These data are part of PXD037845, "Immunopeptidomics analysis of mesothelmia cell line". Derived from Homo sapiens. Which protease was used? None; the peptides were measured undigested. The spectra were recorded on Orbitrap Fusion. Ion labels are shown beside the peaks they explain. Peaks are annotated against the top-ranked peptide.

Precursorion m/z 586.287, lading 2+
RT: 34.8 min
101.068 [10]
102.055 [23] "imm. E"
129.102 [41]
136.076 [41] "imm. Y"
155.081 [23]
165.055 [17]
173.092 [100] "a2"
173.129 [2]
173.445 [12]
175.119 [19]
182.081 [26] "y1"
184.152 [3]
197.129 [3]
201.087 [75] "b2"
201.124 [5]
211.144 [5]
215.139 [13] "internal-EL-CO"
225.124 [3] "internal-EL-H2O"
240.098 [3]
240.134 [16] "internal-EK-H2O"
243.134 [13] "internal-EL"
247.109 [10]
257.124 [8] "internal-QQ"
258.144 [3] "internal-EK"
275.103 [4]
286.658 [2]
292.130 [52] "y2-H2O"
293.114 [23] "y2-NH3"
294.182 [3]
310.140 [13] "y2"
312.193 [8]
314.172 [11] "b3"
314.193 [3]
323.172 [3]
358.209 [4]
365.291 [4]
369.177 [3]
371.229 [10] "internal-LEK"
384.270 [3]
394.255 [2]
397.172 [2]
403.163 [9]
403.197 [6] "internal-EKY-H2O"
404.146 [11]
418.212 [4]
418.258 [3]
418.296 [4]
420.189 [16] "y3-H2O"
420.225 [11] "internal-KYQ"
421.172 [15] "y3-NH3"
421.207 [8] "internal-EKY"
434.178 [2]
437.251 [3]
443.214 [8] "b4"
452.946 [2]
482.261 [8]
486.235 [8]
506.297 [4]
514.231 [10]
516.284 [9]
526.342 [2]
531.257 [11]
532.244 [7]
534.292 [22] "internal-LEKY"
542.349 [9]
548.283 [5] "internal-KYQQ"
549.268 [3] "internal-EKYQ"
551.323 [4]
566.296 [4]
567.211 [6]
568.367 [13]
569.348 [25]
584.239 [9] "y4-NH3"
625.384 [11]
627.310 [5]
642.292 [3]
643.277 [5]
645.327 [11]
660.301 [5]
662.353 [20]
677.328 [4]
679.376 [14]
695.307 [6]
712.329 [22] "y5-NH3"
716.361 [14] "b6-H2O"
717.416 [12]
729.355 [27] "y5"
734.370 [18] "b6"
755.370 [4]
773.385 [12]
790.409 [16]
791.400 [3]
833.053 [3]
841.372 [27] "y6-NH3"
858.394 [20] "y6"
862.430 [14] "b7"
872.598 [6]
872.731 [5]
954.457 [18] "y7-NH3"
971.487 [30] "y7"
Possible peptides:
1) AELEKYQQY (0.99)
Elemental formula: C53H78N12O18
Protein: Protein spire homolog 1 (SPIRE1, Q08AE8)
Position in protein: 573-581
Stretches of unproven order: A1-E2, K5-Y6